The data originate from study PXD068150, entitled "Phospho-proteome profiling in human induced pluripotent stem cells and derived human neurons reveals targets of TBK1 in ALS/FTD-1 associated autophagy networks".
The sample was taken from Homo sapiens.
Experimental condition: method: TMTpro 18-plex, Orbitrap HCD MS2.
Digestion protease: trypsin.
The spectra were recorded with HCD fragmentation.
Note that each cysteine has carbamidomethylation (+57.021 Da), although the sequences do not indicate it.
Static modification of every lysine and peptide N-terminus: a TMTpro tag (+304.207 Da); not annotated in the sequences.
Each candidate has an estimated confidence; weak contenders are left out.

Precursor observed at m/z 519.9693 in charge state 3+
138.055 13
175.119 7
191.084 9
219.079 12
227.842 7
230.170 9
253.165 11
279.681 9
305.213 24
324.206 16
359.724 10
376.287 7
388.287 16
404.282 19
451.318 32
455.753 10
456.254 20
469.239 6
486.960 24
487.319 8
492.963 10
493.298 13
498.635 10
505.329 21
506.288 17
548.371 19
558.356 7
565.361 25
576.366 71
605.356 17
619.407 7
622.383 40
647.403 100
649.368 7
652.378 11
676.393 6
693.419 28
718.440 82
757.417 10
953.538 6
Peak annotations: [(451.32, "y1 +K"), (565.36, "y2 +N"), (622.38, "y3 +G"), (693.42, "y4 +A"), (456.25, "y6²⁺ +AM(ox)"), (404.28, "b1 +V"), (505.33, "b2 +T"), (576.37, "b3 +A"), (647.40, "b4 +A"), (718.44, "b5 +A"), (605.36, "y3-NH3"), (676.39, "y4-NH3"), (487.32, "b2-H2O"), (558.36, "b3-H2O"), (376.29, "a1"), (548.37, "a3"), (619.41, "a4"), (498.64, "precursor-CH4SO³⁺"), (191.08, "AM(ox)-CO internal"), (219.08, "AM(ox) internal"), (305.21, "tag ion")]
Proposed sequence: VTAAAM(ox)AGNK, confident, 99%
Mods: oxidation on M6
Calculated mass: 1556.8842 Da
Precursor error: +1.2 ppm
Cleavages seen: 9 of 9
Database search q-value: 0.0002
Source protein: Nucleoprotein TPR (TPR, P12270)
Location: 1681-1690
Precursor neutral mass: 1556.886 Da
Order not fixed by the main ion series: none